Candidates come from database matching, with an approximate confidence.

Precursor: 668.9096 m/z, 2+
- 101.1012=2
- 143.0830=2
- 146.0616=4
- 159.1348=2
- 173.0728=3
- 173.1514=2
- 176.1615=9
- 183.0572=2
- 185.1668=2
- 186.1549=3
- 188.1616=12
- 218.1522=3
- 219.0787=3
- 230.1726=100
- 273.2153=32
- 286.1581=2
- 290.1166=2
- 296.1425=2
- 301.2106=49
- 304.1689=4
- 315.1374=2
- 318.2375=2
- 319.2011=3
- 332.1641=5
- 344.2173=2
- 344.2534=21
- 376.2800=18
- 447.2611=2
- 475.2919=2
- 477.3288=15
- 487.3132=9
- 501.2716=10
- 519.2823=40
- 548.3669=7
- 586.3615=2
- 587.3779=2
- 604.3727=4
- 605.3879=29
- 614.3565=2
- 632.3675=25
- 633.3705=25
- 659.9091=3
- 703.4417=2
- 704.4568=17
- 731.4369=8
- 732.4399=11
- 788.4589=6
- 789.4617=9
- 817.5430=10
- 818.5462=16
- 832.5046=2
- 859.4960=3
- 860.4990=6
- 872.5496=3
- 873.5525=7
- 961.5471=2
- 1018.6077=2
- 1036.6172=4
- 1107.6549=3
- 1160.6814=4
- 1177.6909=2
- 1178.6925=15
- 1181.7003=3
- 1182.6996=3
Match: [TMT6plex]-NAQGFTLK[TMT6plex]
Probability correct: 0.40
Measured neutral mass: 1335.805 Da
Annotated peaks:
y1	376.2800
precursor-H2O(2+)	659.9091
b7	961.5471
b1	344.2173

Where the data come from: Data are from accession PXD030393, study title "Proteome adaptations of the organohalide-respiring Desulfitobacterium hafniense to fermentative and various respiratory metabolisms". Material from Desulfitobacterium hafniense DCB-2 was analysed. Conditions of this sample: strain: DCB-2; material: cells; extract: OFF-Gel peptide fraction; fraction: 12. Cleavage enzyme: trypsin. Which instrument and fragmentation? Orbitrap Fusion Lumos and HCD.